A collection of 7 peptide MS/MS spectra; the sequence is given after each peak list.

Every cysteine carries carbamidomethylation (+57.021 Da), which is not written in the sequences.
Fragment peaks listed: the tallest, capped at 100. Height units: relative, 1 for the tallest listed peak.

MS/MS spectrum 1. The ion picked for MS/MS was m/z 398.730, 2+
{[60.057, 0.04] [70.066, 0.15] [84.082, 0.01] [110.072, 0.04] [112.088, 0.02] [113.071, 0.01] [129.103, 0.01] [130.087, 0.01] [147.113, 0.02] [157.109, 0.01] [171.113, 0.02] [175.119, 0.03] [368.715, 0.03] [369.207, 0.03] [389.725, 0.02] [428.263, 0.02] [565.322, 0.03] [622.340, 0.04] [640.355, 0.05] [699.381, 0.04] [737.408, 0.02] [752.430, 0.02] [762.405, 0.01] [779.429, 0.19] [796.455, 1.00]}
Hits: {"RGTLHGR": "90%"}
Calculated mass: 795.4464 Da
Backbone bonds with an ion: 4 of 6
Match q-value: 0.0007
Fragment matches: 796.46 -> prec | 640.36 -> y6 | 622.34 -> b6 | 110.07 -> H immonium | 565.32 -> b5 | 175.12 -> y1 | 428.26 -> b4 | 112.09 -> R-NH3 immonium | 389.73 -> prec-H2O++ | 157.11 -> y1-H2O

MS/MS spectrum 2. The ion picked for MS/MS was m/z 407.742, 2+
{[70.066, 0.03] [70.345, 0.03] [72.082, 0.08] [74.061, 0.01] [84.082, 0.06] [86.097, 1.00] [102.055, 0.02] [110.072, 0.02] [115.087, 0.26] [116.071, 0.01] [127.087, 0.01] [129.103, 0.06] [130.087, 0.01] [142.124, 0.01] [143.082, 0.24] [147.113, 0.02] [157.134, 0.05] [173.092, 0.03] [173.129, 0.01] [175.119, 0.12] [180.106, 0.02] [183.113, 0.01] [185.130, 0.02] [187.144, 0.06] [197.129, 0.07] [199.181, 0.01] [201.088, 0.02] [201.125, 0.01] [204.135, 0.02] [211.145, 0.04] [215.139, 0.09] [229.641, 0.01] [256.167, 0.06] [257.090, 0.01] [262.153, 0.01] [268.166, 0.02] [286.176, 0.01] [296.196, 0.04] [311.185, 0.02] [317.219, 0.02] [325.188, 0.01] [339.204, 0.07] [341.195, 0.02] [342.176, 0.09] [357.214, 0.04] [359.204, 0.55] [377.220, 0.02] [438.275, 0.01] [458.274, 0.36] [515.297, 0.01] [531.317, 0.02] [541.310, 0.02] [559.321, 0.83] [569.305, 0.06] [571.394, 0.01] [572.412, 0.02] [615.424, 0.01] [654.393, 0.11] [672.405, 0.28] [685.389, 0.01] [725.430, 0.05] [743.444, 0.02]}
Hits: {"AALTVPSR": "99%"}
Calculated mass: 813.4709 Da
Backbone bonds with an ion: 7 of 7
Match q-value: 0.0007
Source protein: Cytosol non-specific dipeptidase (pepD, A0A7H8U8J0)
Fragment matches: 86.10 -> L/I immonium | 559.32 -> y5 | 359.20 -> y3 | 458.27 -> y4 | 672.41 -> y6 | 115.09 -> a2 | 143.08 -> b2 | 175.12 -> y1 | 654.39 -> y6-H2O | 215.14 -> LT internal | 342.18 -> y3-NH3 | 72.08 -> V immonium | 197.13 -> VP internal | 339.20 -> b4-H2O | 256.17 -> b3 | 187.14 -> LT-CO internal | 725.43 -> y7-H2O | 157.13 -> AL-CO internal | 357.21 -> b4 | 70.07 -> P immonium | 743.44 -> y7 | 341.20 -> y3-H2O | 268.17 -> ALT-H2O internal | 185.13 -> AL internal | 541.31 -> y5-H2O | 183.11 -> TV-H2O internal | 229.64 -> y4++ | 173.13 -> TV-CO internal | 74.06 -> T immonium | 286.18 -> ALT internal | 262.15 -> y2 | 438.28 -> b5-H2O | 201.13 -> TV internal

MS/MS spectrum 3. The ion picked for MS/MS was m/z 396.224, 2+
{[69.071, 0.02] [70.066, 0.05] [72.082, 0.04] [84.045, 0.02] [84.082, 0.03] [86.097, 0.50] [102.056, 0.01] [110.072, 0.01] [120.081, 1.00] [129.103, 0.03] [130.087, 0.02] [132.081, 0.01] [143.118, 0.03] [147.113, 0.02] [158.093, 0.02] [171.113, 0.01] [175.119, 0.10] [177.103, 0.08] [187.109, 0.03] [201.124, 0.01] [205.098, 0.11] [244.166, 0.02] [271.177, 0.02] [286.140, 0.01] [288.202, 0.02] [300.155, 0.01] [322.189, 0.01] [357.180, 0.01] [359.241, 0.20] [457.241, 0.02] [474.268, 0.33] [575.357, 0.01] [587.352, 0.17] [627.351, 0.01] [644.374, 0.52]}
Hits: {"FGIDALR": "99%"}
Calculated mass: 790.4337 Da
Backbone bonds with an ion: 6 of 6
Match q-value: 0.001
Fragment matches: 120.08 -> F immonium | 644.37 -> y6 | 86.10 -> L/I immonium | 474.27 -> y4 | 359.24 -> y3 | 587.35 -> y5 | 205.10 -> b2 | 175.12 -> y1 | 177.10 -> a2 | 143.12 -> GI-CO internal | 457.24 -> y4-NH3 | 288.20 -> y2 | 271.18 -> y2-NH3 | 158.09 -> y1-NH3 | 300.16 -> IDA internal | 357.18 -> GIDA internal | 627.35 -> y6-NH3 | 171.11 -> GI internal | 286.14 -> GID internal

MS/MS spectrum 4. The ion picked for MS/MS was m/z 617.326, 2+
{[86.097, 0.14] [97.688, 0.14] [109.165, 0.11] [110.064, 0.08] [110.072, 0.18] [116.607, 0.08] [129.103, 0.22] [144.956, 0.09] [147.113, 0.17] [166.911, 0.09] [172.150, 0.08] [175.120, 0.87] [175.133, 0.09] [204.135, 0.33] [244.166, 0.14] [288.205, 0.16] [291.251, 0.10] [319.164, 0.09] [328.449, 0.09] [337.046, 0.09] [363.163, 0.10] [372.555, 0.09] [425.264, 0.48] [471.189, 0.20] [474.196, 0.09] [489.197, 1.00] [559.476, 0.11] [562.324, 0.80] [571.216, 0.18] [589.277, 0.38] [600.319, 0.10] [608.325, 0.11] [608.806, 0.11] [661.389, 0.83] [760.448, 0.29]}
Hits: {"GSSNQVVHHLR": "99%"}
Calculated mass: 1232.6374 Da
Backbone bonds with an ion: 6 of 10
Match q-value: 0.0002
Fragment matches: 175.12 -> y1 | 661.39 -> y5 | 562.32 -> y4 | 425.26 -> y3 | 110.07 -> H immonium | 288.21 -> y2 | 86.10 -> L/I immonium | 608.33 -> prec-H2O++ | 474.20 -> b5

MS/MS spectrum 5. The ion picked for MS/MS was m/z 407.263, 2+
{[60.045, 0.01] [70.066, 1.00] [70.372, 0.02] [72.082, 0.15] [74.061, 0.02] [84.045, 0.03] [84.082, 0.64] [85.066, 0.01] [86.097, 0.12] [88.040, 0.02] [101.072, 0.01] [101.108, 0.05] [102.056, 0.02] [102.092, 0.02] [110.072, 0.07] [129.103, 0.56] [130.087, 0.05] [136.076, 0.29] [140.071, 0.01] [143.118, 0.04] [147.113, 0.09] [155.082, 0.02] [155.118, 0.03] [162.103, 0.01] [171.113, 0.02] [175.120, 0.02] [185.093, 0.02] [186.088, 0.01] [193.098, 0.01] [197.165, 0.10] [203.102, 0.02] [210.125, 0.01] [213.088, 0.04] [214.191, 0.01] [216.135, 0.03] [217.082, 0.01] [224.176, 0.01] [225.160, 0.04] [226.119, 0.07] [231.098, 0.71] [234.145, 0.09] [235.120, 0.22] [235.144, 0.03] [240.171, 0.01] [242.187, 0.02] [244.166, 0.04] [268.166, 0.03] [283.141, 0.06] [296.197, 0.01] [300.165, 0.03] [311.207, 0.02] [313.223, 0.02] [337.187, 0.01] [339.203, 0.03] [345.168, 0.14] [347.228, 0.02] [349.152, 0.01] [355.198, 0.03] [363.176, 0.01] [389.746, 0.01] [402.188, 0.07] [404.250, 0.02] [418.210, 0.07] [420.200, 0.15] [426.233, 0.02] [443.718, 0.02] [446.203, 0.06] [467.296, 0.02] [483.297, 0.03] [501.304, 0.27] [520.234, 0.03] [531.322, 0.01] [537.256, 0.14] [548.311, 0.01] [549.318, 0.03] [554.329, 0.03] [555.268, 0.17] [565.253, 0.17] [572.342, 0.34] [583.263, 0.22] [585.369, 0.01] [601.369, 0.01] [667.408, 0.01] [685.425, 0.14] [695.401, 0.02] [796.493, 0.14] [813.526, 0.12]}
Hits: {"KIAPGLSK": "99%"}
Calculated mass: 812.5120 Da
Backbone bonds with an ion: 7 of 7
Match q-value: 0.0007
Source protein: Pantothenate synthetase (panC, A0AB37VJW8)
Fragment matches: 70.07 -> P immonium | 84.08 -> K-NH3 immonium | 129.10 -> y1-H2O | 572.34 -> y6 | 501.30 -> y5 | 685.43 -> y7 | 86.10 -> L/I immonium | 147.11 -> y1 | 234.15 -> y2 | 226.12 -> APG internal | 101.11 -> a1 | 130.09 -> y1-NH3 | 225.16 -> b2-NH3 | 554.33 -> y6-H2O | 268.17 -> PGL internal | 355.20 -> PGLS internal | 483.30 -> y5-H2O | 339.20 -> IAPG internal | 216.14 -> y2-H2O | 242.19 -> b2 | 313.22 -> b3 | 467.30 -> b5 | 404.25 -> y4 | 347.23 -> y3 | 224.18 -> b2-H2O | 60.05 -> S immonium | 296.20 -> b3-NH3 | 667.41 -> b7 | 214.19 -> a2

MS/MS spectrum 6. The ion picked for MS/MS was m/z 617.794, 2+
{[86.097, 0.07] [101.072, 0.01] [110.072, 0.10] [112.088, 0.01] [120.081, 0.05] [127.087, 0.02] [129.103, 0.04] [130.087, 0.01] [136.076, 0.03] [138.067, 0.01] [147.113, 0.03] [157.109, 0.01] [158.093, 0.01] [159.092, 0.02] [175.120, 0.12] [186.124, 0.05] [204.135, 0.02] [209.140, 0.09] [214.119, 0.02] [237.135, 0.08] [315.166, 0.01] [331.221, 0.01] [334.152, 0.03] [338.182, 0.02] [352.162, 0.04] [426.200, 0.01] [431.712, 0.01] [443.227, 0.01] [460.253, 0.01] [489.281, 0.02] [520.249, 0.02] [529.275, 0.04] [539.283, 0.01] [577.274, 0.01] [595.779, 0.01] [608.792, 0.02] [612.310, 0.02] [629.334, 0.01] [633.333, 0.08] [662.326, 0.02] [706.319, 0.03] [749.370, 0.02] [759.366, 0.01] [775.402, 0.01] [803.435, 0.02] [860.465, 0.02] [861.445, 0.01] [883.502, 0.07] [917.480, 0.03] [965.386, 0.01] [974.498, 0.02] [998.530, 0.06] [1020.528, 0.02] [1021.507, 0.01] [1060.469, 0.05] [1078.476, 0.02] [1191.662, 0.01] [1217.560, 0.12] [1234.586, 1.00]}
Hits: {"RIGSDETWDR": "90%"}
Calculated mass: 1233.5738 Da
Backbone bonds with an ion: 5 of 9
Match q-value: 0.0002
Fragment matches: 1234.59 -> prec | 175.12 -> y1 | 86.10 -> L/I immonium | 1060.47 -> b9 | 529.28 -> b5 | 706.32 -> y5 | 1078.48 -> y9 | 608.79 -> prec-H2O++ | 159.09 -> W immonium | 759.37 -> b7 | 158.09 -> y1-NH3 | 577.27 -> y4 | 112.09 -> R-NH3 immonium | 157.11 -> y1-H2O

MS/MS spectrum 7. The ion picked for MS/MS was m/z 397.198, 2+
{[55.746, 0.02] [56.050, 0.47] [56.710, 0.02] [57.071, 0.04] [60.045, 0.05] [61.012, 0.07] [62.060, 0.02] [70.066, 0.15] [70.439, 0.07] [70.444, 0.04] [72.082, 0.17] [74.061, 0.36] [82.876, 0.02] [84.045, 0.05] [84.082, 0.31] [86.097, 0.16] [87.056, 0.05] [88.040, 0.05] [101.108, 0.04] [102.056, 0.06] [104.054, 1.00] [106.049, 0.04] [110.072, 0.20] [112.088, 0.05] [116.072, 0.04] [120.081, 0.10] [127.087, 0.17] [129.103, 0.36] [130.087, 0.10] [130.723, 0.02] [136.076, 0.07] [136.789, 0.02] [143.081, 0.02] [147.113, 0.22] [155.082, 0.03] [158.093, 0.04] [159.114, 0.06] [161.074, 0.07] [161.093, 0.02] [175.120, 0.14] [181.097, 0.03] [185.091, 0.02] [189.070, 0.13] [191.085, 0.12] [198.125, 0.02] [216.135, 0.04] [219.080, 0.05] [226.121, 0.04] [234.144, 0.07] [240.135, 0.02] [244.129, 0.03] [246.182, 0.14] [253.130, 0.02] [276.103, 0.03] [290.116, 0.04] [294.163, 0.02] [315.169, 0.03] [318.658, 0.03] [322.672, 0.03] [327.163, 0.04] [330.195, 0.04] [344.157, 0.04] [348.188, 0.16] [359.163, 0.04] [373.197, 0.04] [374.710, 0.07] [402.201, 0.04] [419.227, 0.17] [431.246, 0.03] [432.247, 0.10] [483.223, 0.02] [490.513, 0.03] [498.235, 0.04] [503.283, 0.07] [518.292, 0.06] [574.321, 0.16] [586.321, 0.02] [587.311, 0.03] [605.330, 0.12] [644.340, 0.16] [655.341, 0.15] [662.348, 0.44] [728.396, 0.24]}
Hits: {"MGSVANSK": "99%"}
Calculated mass: 792.3800 Da
Backbone bonds with an ion: 7 of 7
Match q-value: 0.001
Source protein: Uncharacterized protein (HWQ14_14500, A0A7H8UG22)
Fragment matches: 104.05 -> M immonium | 662.35 -> y7 | 129.10 -> y1-H2O | 84.08 -> K-NH3 immonium | 147.11 -> y1 | 72.08 -> V immonium | 419.23 -> y4 | 644.34 -> y7-H2O | 348.19 -> y3 | 189.07 -> b2 | 605.33 -> y6 | 130.09 -> y1-NH3 | 234.14 -> y2 | 161.07 -> a2 | 518.29 -> y5 | 87.06 -> N immonium | 60.05 -> S immonium | 226.12 -> GSV-H2O internal | 101.11 -> K immonium | 402.20 -> y4-NH3 | 216.14 -> y2-H2O | 315.17 -> GSVA internal | 244.13 -> GSV internal | 322.67 -> y7-H2O++ | 276.10 -> b3 | 587.31 -> y6-H2O | 294.16 -> y6-H2O++

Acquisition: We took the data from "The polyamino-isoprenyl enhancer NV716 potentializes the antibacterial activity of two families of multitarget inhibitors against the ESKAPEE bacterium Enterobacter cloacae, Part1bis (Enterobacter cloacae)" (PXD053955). The biological source of the sample is Enterobacter cloacae. The protease used was trypsin. What were the spectra measured on? Q Exactive Plus. Where isotope peaks gave a fragment's charge, it was converted to its singly charged m/z.